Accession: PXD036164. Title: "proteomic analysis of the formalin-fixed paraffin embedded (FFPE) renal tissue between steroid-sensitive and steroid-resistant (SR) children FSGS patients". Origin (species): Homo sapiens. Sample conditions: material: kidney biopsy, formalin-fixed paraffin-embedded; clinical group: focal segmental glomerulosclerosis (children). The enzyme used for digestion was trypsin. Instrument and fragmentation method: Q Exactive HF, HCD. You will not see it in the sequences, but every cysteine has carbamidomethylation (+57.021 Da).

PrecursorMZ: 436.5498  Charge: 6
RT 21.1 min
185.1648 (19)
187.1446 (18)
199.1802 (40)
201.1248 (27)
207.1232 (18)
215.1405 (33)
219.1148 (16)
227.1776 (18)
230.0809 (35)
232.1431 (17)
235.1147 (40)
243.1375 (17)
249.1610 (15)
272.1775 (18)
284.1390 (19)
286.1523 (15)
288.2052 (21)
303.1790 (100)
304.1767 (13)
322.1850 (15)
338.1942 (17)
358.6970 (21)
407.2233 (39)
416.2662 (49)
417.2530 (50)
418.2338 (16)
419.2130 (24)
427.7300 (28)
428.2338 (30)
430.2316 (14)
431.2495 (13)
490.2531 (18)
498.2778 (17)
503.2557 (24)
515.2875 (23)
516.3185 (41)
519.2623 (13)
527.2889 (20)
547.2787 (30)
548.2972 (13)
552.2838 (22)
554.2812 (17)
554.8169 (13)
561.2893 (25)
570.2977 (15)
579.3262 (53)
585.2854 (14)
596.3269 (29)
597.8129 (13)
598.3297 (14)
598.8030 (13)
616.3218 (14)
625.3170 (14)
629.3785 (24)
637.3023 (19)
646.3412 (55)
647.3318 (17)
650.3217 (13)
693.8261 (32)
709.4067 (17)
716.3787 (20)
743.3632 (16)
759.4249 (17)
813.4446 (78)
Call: VYM[Oxidation]GHGGKPWVSDFSHPHYLAGR [90%]
Mods: oxidation on M3 | Elemental formula: C120H168N34O31S | Calculated monoisotopic mass: 2613.2335 Da | Error: +8.2 ppm | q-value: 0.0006 | From protein: Cytosolic non-specific dipeptidase (CNDP2, Q96KP4) | Protein positions: 376-398 | Taxon: Homo sapiens | Order not fixed by the main ion series: V1-W10, D13-F14, S15-H16, G22-R23
Peak annotations:
y3	303.1790
y7	813.4446
y5	579.3262
y4	416.2662
y7²⁺	407.2233
y12²⁺	693.8261
y6²⁺	358.6970
y6	716.3787
y2	232.1431
y13²⁺	743.3632
y3-NH3	286.1523
y11²⁺	650.3217
y9²⁺	519.2623